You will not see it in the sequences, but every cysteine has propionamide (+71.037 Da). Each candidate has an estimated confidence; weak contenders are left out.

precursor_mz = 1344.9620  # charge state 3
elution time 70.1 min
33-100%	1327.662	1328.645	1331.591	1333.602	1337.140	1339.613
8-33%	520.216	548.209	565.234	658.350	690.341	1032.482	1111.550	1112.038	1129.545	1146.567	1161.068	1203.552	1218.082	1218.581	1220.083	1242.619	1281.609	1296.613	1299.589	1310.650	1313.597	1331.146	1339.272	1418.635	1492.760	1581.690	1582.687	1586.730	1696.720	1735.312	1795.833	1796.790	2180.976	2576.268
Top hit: QSPDHPTVGAGVLHITENGPTEVDYSPSDMQDSSLSHK
Certainty: 0.60
Next best: none
Measured neutral mass: 4031.864 Da
What each peak is:
| m/z | ion |
|---|---|
| 658.35 | y6 |
| 1032.48 | y9 |
| 1331.59 | y12 |
| 1418.64 | y13 |
| 1581.69 | y14 |
| 1696.72 | y15 |
| 565.23 | b5 |
| 1146.57 | b12 |
| 1313.60 | y12-H2O |
| 548.21 | b5-NH3 |
| 1129.55 | b12-NH3 |
| 1242.62 | b13-NH3 |
| 690.34 | b14-NH3++ |
| 1492.76 | b15-NH3 |
| 1218.08 | b24-NH3++ |
| 1299.59 | b25-NH3++ |
| 1339.27 | prec-NH3+++ |
| 1218.58 | b24-NH3++ M+1 |
| 1339.61 | prec-NH3+++ M+1 |
| 1582.69 | y14 M+1 |

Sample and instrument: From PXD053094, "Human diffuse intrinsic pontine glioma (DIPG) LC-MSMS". The sample derives from Homo sapiens. Conditions of this sample: material: anti-Flag immunoprecipitate from whole-cell lysate; extract: Flag affinity pull-down, SDS-PAGE gel bands. The sample was digested using trypsin. Acquisition: HCD on Q Exactive HF.